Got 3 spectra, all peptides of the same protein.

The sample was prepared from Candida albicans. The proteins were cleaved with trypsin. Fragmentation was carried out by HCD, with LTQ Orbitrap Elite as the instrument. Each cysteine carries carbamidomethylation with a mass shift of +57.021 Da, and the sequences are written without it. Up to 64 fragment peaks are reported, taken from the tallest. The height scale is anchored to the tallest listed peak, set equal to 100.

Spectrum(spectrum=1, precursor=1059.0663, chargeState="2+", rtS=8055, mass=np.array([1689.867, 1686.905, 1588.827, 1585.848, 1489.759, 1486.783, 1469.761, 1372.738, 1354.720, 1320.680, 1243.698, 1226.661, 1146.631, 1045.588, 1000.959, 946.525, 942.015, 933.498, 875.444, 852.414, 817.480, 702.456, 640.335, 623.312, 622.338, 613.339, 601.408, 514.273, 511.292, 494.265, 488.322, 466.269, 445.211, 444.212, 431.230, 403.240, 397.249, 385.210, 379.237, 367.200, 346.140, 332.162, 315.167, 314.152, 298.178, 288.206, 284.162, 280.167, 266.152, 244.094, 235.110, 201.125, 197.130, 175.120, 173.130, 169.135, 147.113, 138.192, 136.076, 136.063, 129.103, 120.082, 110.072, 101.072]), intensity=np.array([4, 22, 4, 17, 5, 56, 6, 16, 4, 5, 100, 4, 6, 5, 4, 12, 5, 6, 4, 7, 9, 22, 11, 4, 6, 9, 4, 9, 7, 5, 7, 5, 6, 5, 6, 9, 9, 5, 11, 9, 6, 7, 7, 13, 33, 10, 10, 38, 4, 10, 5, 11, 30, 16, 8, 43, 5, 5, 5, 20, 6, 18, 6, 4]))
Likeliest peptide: FSPVTVNEPTVEDTISILR 99%
Fragment annotation: 120.082 is immonium F, 169.135 is PV-28 internal, 173.130 is VT-28 internal, 175.120 is y1, 197.130 is PV internal, 201.125 is VT internal, 235.110 is b2, 244.094 is NE internal, 266.152 is SPV-18 internal, 280.167 is PVT-18 internal, 284.162 is SPV internal, 288.206 is y2, 298.178 is PVT internal, 314.152 is b3-18, 315.167 is TVN internal, 332.162 is b3, 385.210 is SPVT internal, 397.249 is PVTV internal, 403.240 is a4, 431.230 is b4, 444.212 is TVNE internal, 488.322 is y4, 511.292 is PVTVN internal, 514.273 is b5-18, 601.408 is y5, 613.339 is b6-18, 640.335 is PVTVNE internal, 702.456 is y6, 817.480 is y7, 933.498 is y17-17(2+), 942.015 is y17(2+), 946.525 is y8, 1045.588 is y9, 1146.631 is y10, 1226.661 is y11-17, 1243.698 is y11, 1354.720 is y12-18, 1372.738 is y12, 1469.761 is y13-17, 1486.783 is y13, 1585.848 is y14, 1686.905 is y15

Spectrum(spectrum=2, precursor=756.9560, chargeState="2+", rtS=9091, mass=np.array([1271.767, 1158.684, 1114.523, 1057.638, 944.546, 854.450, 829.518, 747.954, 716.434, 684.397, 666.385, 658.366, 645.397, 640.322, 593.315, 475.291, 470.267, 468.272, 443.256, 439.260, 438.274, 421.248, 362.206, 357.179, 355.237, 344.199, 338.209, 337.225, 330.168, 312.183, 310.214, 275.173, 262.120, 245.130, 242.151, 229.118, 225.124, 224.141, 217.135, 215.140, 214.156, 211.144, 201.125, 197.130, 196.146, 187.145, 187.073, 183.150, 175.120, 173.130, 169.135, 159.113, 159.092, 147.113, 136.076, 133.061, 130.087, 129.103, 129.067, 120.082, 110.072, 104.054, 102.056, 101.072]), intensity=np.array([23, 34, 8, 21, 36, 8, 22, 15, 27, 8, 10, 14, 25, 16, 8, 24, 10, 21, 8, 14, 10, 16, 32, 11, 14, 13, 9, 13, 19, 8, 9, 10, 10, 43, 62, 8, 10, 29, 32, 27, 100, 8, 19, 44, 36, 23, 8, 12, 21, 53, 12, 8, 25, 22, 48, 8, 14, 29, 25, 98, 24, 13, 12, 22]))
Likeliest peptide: QIITLDLAGIISGAK 99%
Fragment annotation: 101.072 is a1, 129.067 is AG internal, 129.103 is y1-18, 130.087 is y1-17, 147.113 is y1, 187.145 is IT-28 internal, 197.130 is IT-18 internal, 201.125 is y2-17, 214.156 is a2, 215.140 is IT internal, 224.141 is b2-18, 225.124 is b2-17, 229.118 is LD internal, 242.151 is b2, 275.173 is y3, 330.168 is TLD internal, 337.225 is b3-18, 338.209 is b3-17, 355.237 is b3, 357.179 is DLAG internal, 362.206 is y4, 438.274 is b4-18, 439.260 is b4-17, 475.291 is y5, 645.397 is y7, 666.385 is b6-18, 684.397 is b6, 716.434 is y8, 747.954 is precursor-18(2+), 829.518 is y9, 944.546 is y10, 1057.638 is y11, 1158.684 is y12, 1271.767 is y13

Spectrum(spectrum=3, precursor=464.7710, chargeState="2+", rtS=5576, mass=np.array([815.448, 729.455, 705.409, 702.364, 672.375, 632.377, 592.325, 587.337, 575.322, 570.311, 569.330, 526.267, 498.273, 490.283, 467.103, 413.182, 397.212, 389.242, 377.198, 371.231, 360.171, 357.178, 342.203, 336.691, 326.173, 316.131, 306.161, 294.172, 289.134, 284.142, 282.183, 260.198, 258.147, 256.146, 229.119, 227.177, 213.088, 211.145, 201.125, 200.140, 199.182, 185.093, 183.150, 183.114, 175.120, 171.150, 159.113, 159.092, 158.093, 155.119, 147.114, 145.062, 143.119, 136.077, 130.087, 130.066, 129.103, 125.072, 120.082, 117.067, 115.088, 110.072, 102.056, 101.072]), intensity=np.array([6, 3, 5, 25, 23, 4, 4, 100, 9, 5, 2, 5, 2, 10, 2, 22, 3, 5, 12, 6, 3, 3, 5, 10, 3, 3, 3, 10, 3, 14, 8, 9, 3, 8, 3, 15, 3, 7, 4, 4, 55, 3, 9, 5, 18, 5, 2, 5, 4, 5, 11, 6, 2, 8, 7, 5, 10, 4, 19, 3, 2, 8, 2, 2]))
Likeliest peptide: LLDPLAMR 99%
Fragment annotation: 158.093 is y1-17, 175.120 is y1, 183.150 is PL-28 internal, 185.093 is DP-28 internal, 199.182 is a2, 201.125 is LD-28 internal, 211.145 is PL internal, 213.088 is DP internal, 227.177 is b2, 229.119 is LD internal, 282.183 is PLA internal, 289.134 is y2-17, 294.172 is y5(2+), 306.161 is y2, 326.173 is LDP internal, 342.203 is b3, 360.171 is y3-17, 377.198 is y3, 397.212 is DPLA internal, 490.283 is y4, 570.311 is y5-17, 587.337 is y5, 702.364 is y6, 815.448 is y7

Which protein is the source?
Heat shock protein 78, mitochondrial (HSP78, Q96UX5).

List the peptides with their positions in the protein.
QIITLDLAGIISGAK (163-177), FSPVTVNEPTVEDTISILR (260-278), LLDPLAMR (758-765).

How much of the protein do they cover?
42 of 812 residues (5%).